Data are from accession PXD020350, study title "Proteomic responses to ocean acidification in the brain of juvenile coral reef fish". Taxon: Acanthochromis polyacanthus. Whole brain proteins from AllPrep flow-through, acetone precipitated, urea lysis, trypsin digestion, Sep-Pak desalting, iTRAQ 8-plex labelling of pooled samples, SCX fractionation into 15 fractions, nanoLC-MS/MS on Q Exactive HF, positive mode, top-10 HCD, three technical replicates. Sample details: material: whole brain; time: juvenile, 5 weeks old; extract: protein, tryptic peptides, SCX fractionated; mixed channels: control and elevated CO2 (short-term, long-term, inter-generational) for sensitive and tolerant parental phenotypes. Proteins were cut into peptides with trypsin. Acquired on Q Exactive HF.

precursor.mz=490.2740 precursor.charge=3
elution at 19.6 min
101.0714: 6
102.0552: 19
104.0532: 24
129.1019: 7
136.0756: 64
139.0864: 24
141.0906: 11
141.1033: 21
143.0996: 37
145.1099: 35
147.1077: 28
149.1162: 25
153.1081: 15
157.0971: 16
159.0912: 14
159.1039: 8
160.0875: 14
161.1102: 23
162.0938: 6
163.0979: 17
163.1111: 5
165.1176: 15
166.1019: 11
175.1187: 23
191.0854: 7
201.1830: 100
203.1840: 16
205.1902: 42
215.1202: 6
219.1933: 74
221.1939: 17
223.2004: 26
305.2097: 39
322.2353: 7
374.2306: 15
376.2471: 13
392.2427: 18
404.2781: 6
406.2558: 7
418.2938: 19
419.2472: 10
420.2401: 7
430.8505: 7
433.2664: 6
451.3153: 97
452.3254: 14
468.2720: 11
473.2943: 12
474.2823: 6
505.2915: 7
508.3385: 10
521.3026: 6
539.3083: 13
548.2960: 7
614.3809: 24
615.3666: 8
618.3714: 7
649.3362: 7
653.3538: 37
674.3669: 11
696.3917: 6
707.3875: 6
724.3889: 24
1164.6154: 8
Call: (itraq8)-SFNAMYK(itraq8)
Estimated probability: 0.99
Mods: an iTRAQ 8-plex tag on the N-terminus and an iTRAQ 8-plex tag on K7 | Chemical formula: C53[13C]14H105N15[15N]2O17S | Monoisotopic mass: 1467.8005 Da | Mass error: -0.3 ppm | Explained intensity: 29% | Bond coverage: 6 of 6 | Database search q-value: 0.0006 | Protein's organism: Acanthochromis polyacanthus
Peak identities: 451.3153 = y1, 136.0756 = imm(Y), 305.2097 = cleaved tag, 653.3538 = b3, 614.3809 = y2, 724.3889 = b4, 104.0532 = imm(M), 392.2427 = b1, 539.3083 = b2, 696.3917 = a4, 521.3026 = b2-H2O